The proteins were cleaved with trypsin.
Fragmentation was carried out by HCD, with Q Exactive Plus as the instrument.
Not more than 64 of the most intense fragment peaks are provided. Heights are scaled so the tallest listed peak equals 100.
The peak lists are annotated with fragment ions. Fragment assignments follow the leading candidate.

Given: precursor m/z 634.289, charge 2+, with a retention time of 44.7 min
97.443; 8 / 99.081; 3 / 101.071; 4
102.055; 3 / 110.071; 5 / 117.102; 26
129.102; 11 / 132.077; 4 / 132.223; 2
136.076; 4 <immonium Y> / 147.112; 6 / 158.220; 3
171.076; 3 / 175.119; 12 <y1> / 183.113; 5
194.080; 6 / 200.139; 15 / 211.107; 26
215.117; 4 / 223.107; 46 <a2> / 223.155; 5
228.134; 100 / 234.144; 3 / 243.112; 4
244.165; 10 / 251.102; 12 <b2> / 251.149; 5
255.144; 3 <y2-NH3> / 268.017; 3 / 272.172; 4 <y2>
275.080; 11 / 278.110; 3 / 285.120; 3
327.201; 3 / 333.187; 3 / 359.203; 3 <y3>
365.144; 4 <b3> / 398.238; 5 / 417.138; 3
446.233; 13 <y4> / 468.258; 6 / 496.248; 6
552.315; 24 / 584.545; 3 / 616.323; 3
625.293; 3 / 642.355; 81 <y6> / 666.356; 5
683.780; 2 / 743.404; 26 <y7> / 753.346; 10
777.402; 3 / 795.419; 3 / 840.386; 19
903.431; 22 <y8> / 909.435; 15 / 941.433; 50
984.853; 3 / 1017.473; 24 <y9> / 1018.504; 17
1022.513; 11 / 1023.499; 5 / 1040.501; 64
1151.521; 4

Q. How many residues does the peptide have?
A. 11 amino acid residues.

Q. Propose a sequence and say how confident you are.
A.
  SYNC(cam)TPVSSPR | firm
Probably mixed in: VQVTSQEYSAR, 2+, precursor 634.32. Ions: b2 228.134, b3 327.201, y3 333.187, y4 496.248, y5 625.293, y6 753.346, y7 840.386, y8 941.433, y9 1040.501